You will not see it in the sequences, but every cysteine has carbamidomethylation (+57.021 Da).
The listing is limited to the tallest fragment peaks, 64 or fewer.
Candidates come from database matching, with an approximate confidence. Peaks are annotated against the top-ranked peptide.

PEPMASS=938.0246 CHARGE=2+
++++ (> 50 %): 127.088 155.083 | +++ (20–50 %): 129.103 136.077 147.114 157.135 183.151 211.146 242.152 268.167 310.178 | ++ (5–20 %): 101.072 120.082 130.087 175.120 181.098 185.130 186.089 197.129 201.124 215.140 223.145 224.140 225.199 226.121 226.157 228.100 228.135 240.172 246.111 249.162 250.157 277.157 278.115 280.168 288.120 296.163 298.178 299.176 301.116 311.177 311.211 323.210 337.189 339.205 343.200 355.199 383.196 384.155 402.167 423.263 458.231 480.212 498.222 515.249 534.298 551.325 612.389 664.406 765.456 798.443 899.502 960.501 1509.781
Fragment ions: y1 = 147.114 | y2 = 310.178 | y3 = 423.263 | y4 = 551.325 | y5 = 664.406 | y6 = 765.456 | b2 = 185.130 | b3 = 242.152 | b4 = 339.205 | y1-H2O = 129.103 | y1-NH3 = 130.087 | y4-NH3 = 534.298 | b3-H2O = 224.140 | a2 = 157.135 | a4 = 311.211 | SSA-H2O internal = 228.100 | SSA internal = 246.111 | IGP internal = 268.167 | PLS-H2O internal = 280.168 | ADT internal = 288.120 | PLS internal = 298.178 | ALN internal = 299.176 | NAD internal = 301.116 | TLQ internal = 343.200 | GPLS internal = 355.199 | NADT internal = 402.167 | DTLQ internal = 458.231 | Imm-Q = 101.072 | Imm-Y = 136.077
Rank 1: AIGPLSSALNADTLQLYK (confidence 99%)
Modified residues: none | Backbone bonds with an ion: 9 of 17 | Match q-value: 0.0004 | Measured neutral mass: 1874.035 Da

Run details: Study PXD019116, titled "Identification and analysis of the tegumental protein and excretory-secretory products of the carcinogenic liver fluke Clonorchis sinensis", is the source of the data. The study covers Rattus norvegicus and Clonorchis sinensis. Recorded for this sample: time: adult stage. enzyme=trypsin. The spectra were recorded on LTQ Orbitrap Elite.